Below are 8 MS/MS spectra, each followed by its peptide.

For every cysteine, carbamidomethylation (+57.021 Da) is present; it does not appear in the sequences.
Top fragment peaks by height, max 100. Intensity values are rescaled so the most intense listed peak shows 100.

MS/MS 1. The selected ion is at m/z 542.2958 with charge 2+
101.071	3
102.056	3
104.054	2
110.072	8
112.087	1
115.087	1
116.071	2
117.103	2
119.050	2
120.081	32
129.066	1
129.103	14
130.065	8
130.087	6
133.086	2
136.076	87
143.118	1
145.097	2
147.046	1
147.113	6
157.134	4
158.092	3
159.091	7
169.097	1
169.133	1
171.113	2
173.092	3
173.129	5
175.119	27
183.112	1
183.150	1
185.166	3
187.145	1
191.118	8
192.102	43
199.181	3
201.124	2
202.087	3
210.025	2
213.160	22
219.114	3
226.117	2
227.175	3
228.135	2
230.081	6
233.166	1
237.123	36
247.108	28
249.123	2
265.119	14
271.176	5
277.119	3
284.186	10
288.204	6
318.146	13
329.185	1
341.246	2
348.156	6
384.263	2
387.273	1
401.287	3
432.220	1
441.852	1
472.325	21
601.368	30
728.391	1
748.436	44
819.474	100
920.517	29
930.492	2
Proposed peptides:
1) YTAFEALLR, very strong
Mass error: +0.9 ppm | Residues whose order the peaks leave open: none
Interpreted peaks: 102.06 -> imm(E) | 112.09 -> imm(R-NH3) | 120.08 -> imm(F) | 136.08 -> imm(Y) | 145.10 -> int(TA-CO) | 158.09 -> y1-NH3 | 173.09 -> int(TA) | 175.12 -> y1 | 191.12 -> int(AF-CO) | 199.18 -> int(LL-CO) | 219.11 -> int(AF) | 227.18 -> int(LL) | 237.12 -> a2 | 247.11 -> b2-H2O | 249.12 -> int(FE-CO) | 265.12 -> b2 | 271.18 -> y2-NH3 | 277.12 -> int(FE) | 288.20 -> y2 | 318.15 -> b3-H2O | 348.16 -> int(AFE) | 384.26 -> y3-NH3 | 401.29 -> y3 | 472.33 -> y4 | 601.37 -> y5 | 748.44 -> y6 | 819.47 -> y7 | 920.52 -> y8

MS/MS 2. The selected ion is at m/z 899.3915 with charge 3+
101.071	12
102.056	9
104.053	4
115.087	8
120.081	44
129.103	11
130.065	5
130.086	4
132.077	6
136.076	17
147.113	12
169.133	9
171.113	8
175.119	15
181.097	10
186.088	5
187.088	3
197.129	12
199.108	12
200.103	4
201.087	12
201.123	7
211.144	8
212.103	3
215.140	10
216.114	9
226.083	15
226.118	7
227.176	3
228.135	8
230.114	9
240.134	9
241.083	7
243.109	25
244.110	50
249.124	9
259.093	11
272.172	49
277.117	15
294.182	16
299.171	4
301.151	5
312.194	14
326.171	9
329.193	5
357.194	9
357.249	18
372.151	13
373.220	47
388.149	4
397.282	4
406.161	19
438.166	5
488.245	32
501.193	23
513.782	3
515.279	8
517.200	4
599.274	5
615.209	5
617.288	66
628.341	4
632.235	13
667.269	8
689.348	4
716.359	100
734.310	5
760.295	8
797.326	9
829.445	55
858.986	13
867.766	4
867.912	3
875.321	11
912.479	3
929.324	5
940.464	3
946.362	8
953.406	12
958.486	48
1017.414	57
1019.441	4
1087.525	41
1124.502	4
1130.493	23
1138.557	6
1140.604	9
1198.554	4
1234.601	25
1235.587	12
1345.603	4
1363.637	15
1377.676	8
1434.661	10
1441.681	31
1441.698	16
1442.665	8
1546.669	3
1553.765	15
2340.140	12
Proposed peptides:
1) NQEEMQDASTQAEFEEIVEDTPR, very strong
Mass error: -1.1 ppm | Residues whose order the peaks leave open: N1-Q2, S9-Q11
Interpreted peaks: 101.07 -> imm(Q) | 102.06 -> imm(E) | 104.05 -> imm(M) | 120.08 -> imm(F) | 171.11 -> int(TP-CO) | 175.12 -> y1 | 181.10 -> int(TP-H2O) | 199.11 -> int(TP) | 200.10 -> int(QA) | 201.09 -> int(AE) | 212.10 -> int(TQ-H2O) | 226.08 -> b2-NH3 | 230.11 -> int(TQ) | 241.08 -> int(EE-H2O) | 243.11 -> b2 | 249.12 -> int(EF-CO) | 259.09 -> int(EE) | 272.17 -> y2 | 277.12 -> int(EF) | 301.15 -> int(TQA) | 372.15 -> b3 | 373.22 -> y3 | 388.15 -> int(EFE-H2O) | 406.16 -> int(EFE) | 488.25 -> y4 | 501.19 -> b4 | 599.27 -> y5-H2O | 615.21 -> b5-NH3 | 617.29 -> y5 | 632.24 -> b5 | 716.36 -> y6 | 760.30 -> b6 | 829.45 -> y7 | 875.32 -> b7 | 929.32 -> b8-NH3 | 940.46 -> y8-H2O | 946.36 -> b8 | 958.49 -> y8 | 1087.53 -> y9 | 1234.60 -> y10 | 1363.64 -> y11 | 1434.66 -> y12

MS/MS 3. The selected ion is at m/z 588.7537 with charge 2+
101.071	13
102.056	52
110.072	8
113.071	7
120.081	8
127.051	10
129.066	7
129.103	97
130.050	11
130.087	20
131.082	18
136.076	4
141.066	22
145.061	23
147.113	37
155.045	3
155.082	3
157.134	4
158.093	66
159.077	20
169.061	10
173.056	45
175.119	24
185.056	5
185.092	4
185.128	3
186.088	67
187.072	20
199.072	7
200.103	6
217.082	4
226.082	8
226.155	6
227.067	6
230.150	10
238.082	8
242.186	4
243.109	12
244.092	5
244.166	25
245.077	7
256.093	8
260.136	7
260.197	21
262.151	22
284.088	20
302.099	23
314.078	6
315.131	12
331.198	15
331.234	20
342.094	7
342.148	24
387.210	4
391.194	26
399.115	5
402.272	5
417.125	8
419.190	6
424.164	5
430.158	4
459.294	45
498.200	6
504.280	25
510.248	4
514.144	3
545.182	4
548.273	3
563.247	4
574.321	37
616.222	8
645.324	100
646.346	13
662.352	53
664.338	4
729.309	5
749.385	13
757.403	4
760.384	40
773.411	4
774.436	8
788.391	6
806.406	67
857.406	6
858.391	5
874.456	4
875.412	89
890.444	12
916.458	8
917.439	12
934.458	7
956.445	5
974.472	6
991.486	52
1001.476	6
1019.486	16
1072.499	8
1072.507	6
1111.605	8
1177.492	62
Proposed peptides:
1) DGEDDADGAALK, very strong
Mass error: -1.2 ppm | Residues whose order the peaks leave open: D1-G2, D5-A6
Interpreted peaks: 102.06 -> imm(E) | 129.10 -> y1-H2O | 130.09 -> y1-NH3 | 145.06 -> a2 | 147.11 -> y1 | 155.05 -> b2-H2O | 173.06 -> b2 | 200.10 -> int(GAA) | 242.19 -> y2-H2O | 244.09 -> int(ADG) | 260.20 -> y2 | 284.09 -> b3-H2O | 302.10 -> b3 | 315.13 -> int(ADGA) | 331.23 -> y3 | 399.12 -> b4-H2O | 402.27 -> y4 | 417.13 -> b4 | 459.29 -> y5 | 514.14 -> b5-H2O | 574.32 -> y6 | 760.38 -> y8 | 857.41 -> y9-H2O | 858.39 -> y9-NH3 | 875.41 -> y9

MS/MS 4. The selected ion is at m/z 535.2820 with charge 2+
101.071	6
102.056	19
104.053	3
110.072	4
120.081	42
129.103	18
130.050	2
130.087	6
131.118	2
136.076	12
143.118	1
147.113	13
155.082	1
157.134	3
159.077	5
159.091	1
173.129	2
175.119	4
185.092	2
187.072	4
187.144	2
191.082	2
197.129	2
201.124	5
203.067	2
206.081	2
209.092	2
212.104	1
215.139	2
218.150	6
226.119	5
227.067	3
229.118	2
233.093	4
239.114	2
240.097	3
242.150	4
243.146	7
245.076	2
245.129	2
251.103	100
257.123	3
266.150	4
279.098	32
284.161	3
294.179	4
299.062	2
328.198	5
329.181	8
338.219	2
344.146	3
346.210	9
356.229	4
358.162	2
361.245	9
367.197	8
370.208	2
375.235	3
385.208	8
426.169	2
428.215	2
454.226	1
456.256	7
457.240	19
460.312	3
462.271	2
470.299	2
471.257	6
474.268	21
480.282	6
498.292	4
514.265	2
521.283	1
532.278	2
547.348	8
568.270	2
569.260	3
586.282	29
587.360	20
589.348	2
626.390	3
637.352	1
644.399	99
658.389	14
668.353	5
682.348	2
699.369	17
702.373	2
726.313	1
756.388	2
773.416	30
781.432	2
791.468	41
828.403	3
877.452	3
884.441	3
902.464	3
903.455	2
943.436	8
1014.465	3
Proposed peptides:
1) DYFPSVTIK, very strong
Mass error: +0.3 ppm | Residues whose order the peaks leave open: D1-Y2, T7-I8
Interpreted peaks: 120.08 -> imm(F) | 129.10 -> y1-H2O | 130.09 -> y1-NH3 | 136.08 -> imm(Y) | 147.11 -> y1 | 173.13 -> int(VT-CO) | 185.09 -> int(PS) | 187.14 -> int(TI-CO) | 197.13 -> int(TI-H2O) | 201.12 -> int(VT) | 215.14 -> int(TI) | 245.13 -> int(FP) | 251.10 -> a2 | 266.15 -> int(PSV-H2O) | 279.10 -> b2 | 284.16 -> int(PSV) | 361.25 -> y3 | 385.21 -> int(PSVT) | 426.17 -> b3 | 460.31 -> y4 | 498.29 -> int(PSVTI) | 547.35 -> y5 | 626.39 -> y6-H2O | 644.40 -> y6 | 791.47 -> y7

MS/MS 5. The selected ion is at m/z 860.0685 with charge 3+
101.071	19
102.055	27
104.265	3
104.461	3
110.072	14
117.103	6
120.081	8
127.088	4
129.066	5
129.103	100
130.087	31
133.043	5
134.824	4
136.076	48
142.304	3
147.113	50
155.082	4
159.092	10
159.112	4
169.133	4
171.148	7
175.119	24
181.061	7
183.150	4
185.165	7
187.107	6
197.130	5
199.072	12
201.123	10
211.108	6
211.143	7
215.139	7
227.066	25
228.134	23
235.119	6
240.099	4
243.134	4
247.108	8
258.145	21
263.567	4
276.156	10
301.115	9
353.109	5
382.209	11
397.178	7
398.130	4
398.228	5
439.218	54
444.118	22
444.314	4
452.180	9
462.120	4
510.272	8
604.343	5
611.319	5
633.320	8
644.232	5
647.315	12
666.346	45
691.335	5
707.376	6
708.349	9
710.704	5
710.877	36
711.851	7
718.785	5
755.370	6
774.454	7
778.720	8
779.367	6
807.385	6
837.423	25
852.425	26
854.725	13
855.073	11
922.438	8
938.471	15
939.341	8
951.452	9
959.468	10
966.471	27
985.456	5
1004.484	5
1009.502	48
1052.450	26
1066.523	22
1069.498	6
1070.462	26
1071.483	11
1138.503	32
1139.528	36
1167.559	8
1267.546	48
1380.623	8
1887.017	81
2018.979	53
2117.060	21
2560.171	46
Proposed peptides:
1) EDGCVTSHALKLEGDNWGAVYEK, very strong
Mass error: +1.2 ppm | Residues whose order the peaks leave open: E1-D2, G3-C4, T6-L10, G14-D15, A19-V20
Interpreted peaks: 101.07 -> int(GA-CO) | 102.06 -> a1 | 110.07 -> imm(H) | 129.07 -> int(GA) | 129.10 -> y1-H2O | 130.09 -> y1-NH3 | 133.04 -> imm(C(cam)) | 136.08 -> imm(Y) | 147.11 -> y1 | 159.09 -> imm(W) | 201.12 -> int(VT) | 211.11 -> y3-H2O^2 | 215.14 -> int(LE-CO) | 227.07 -> b2-H2O | 228.13 -> int(GAV) | 243.13 -> int(LE) | 258.15 -> y2-H2O | 276.16 -> y2 | 439.22 -> y3 | 444.12 -> b4-H2O | 462.12 -> b4 | 644.23 -> b6-H2O | 647.32 -> b12-H2O^2 | 666.35 -> y6 | 711.85 -> b13-H2O^2 | 852.43 -> y7 | 966.47 -> y8 | 985.46 -> b18^2 | 1009.50 -> y18^2 | 1052.45 -> b10-H2O | 1070.46 -> b10 | 1138.50 -> y10 | 1167.56 -> y21^2 | 1267.55 -> y11 | 1380.62 -> y12 | 2117.06 -> y19

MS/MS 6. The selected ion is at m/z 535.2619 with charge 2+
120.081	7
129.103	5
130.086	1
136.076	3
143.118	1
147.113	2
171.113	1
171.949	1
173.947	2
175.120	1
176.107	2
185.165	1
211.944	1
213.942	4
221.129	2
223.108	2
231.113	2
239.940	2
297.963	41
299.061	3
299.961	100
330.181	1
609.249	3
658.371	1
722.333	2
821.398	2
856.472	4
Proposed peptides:
1) FTVLGNMCK, strong
Mass error: -0.4 ppm | Residues whose order the peaks leave open: F1-T2, G5-C8
Interpreted peaks: 120.08 -> imm(F) | 129.10 -> y1-H2O | 130.09 -> y1-NH3 | 147.11 -> y1 | 221.13 -> a2 | 231.11 -> b2-H2O | 330.18 -> b3-H2O | 609.25 -> y5 | 722.33 -> y6 | 821.40 -> y7

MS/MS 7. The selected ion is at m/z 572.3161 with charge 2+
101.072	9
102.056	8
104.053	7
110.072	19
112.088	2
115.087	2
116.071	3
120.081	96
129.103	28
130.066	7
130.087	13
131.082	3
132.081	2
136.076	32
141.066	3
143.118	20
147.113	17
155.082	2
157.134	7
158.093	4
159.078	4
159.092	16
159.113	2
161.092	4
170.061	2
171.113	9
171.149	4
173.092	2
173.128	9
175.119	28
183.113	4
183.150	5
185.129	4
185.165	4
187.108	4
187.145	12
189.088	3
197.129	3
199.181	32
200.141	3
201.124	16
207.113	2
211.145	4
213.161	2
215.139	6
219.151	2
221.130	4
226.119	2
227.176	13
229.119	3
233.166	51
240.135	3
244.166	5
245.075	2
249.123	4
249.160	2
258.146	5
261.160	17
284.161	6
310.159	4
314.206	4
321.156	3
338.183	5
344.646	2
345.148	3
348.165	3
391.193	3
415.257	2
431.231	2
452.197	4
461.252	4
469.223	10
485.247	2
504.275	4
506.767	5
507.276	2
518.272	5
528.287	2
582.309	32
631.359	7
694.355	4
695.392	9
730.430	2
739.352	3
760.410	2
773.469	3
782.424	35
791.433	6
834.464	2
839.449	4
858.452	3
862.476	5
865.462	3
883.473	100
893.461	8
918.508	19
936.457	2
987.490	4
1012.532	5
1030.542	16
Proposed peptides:
1) IFTSILMYR, very strong
Mass error: +1.6 ppm | Residues whose order the peaks leave open: none
Interpreted peaks: 104.05 -> imm(M) | 112.09 -> imm(R-NH3) | 120.08 -> imm(F) | 136.08 -> imm(Y) | 158.09 -> y1-NH3 | 161.09 -> int(TS-CO) | 173.13 -> int(SI-CO) | 175.12 -> y1 | 183.11 -> int(SI-H2O) | 189.09 -> int(TS) | 199.18 -> int(IL-CO) | 201.12 -> int(SI) | 221.13 -> int(FT-CO) | 227.18 -> int(IL) | 233.17 -> a2 | 249.12 -> int(FT) | 261.16 -> b2 | 314.21 -> int(SIL) | 321.16 -> y2-NH3 | 338.18 -> y2 | 415.26 -> int(TSIL) | 431.23 -> b4-H2O | 452.20 -> y3-NH3 | 469.22 -> y3 | 506.77 -> y8-H2O^2 | 582.31 -> y4 | 695.39 -> y5 | 782.42 -> y6 | 865.46 -> y7-H2O | 883.47 -> y7 | 1012.53 -> y8-H2O | 1030.54 -> y8

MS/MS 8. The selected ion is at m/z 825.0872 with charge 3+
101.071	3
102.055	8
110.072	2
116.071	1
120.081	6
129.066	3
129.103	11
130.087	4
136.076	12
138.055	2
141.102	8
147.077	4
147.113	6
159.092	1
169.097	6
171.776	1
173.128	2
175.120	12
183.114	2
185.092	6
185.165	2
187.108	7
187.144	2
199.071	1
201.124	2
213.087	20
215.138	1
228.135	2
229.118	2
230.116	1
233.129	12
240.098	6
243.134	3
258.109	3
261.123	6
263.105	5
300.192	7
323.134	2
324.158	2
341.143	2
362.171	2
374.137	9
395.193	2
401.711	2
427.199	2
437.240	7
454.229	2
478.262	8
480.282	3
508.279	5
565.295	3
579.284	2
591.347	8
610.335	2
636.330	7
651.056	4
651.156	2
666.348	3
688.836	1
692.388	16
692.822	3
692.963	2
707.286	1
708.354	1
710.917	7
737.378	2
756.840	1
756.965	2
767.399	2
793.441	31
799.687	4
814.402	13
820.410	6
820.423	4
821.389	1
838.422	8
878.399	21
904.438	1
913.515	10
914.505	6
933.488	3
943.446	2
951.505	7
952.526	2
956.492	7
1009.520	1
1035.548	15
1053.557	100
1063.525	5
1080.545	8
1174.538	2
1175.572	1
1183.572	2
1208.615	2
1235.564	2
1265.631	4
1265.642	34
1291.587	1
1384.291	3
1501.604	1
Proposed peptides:
1) APPEIQTTIEQPDPYTTITTTR, very strong
Mass error: +0.6 ppm | Residues whose order the peaks leave open: A1-P2, P3-E4, P12-D13
Interpreted peaks: 101.07 -> imm(Q) | 102.06 -> imm(E) | 136.08 -> imm(Y) | 141.10 -> a2 | 169.10 -> b2 | 175.12 -> y1 | 185.09 -> int(PD-CO) | 187.14 -> int(TI-CO) | 213.09 -> int(PD) | 215.14 -> int(TI) | 233.13 -> int(PY-CO) | 240.10 -> int(EQ-H2O) | 243.13 -> int(EI) | 258.11 -> int(EQ) | 261.12 -> int(PY) | 324.16 -> int(PPE) | 341.14 -> int(QPD) | 362.17 -> int(PYT) | 395.19 -> b4 | 437.24 -> int(PPEI) | 478.26 -> y4 | 480.28 -> a5 | 508.28 -> b5 | 565.30 -> int(PPEIQ) | 591.35 -> y5 | 636.33 -> b6 | 666.35 -> int(PPEIQT) | 688.84 -> y12-NH3^2 | 692.39 -> y6 | 737.38 -> b7 | 793.44 -> y7 | 820.42 -> b8-H2O | 821.39 -> b8-NH3 | 838.42 -> b8 | 933.49 -> b9-H2O | 951.51 -> b9 | 956.49 -> y8 | 1035.55 -> y9-H2O | 1053.56 -> y9 | 1063.53 -> b10-NH3 | 1080.55 -> b10 | 1208.62 -> b11 | 1265.64 -> y11

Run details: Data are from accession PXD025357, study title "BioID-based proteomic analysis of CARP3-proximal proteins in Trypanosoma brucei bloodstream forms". Taxonomy: Trypanosoma brucei. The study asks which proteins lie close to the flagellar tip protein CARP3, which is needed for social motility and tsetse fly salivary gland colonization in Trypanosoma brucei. Protease: trypsin. Note that the instrument was Q Exactive. The software merged each recognised isotope cluster into one peak at charge 1.